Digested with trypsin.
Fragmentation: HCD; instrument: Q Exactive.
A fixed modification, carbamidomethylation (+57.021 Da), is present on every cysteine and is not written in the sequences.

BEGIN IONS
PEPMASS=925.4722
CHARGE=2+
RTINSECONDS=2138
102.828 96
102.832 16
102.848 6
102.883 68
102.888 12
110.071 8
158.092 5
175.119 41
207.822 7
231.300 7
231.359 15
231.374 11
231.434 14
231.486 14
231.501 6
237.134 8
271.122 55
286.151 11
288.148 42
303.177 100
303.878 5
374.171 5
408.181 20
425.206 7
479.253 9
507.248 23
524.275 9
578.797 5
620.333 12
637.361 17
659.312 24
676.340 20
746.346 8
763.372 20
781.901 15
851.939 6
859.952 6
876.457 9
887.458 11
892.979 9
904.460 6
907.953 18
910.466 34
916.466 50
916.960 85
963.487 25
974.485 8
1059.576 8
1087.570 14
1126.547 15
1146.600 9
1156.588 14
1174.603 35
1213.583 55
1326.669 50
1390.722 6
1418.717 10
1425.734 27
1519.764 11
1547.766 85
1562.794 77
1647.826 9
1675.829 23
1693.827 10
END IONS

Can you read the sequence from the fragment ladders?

Precursor m/z 925.4722, charge 2+, neutral mass 1848.930 Da.

y ions, from the C-terminus, starting at water plus a proton (19.018):
y1 175.119: +156.101 = R
y2 303.177: +128.058 = Q
y 676.340: +373.163 = a gap (residues unknown)
y 763.372: +87.032 = S
y 876.457: +113.085 = L/I
y 963.487: +87.030 = S
y 1126.547: +163.060 = Y
y 1213.583: +87.036 = S
y 1326.669: +113.086 = L/I
y 1425.734: +99.065 = V
y 1562.794: +137.060 = H
Subtracting the last y ion from MH+: 287.14 = a gap that fits M + R, or T + W (order open)

b series | from N-terminus | start H+ (1.007):
b2 288.148: +287.141 = a gap that fits M + R, or T + W (order open)
b3 425.206: +137.058 = H
b4 524.275: +99.069 = V
b5 637.361: +113.086 = L/I
b7 887.458: +250.097 = a gap that fits S + Y (order open)
b8 974.485: +87.027 = S
b9 1087.570: +113.085 = L/I
b10 1174.603: +87.033 = S
b12 1418.717: +244.114 = a gap that fits F + P, or L/I + M (order open)
b13 1547.766: +129.049 = E
b14 1675.829: +128.063 = Q
Last b ion to MH+ minus water: 156.10 = R

These steps get as far as <287.141>HVLSYSLS<244.114>EQR, leaving the gaps open. Leu and Ile weigh the same, so both are written L.

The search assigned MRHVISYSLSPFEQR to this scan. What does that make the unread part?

MR accounts for the 287.141 gap (calc. 287.142).
PF accounts for the 244.114 gap (calc. 244.121).
Its calculated mass is 1848.930 Da, and the precursor gives 1848.930.

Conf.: firm
Marked peaks:
y1 175.119
y2 303.177
y5 676.340
y6 763.372
y7 876.457
y8 963.487
y9 1126.547
y10 1213.583
y11 1326.669
y12 1425.734
y13 1562.794
y13++ 781.901
y14++ 859.952
b2 288.148
b3 425.206
b4 524.275
b5 637.361
b7 887.458
b8 974.485
b9 1087.570
b10 1174.603
b12 1418.717
b13 1547.766
b14 1675.829
y1-NH3 158.092
y2-NH3 286.151
y5-NH3 659.312
y6-NH3 746.346
b2-NH3 271.122
b3-NH3 408.181
b4-NH3 507.248
b5-NH3 620.333
b10-H2O 1156.588
b10-H2O++ 578.797
a9 1059.576
a10 1146.600
a12 1390.722
a13 1519.764
a14 1647.826
p-H2O++ 916.466
p-NH3++ 916.960
internal-HV 237.134
internal-PFE 374.171
immonium H 110.071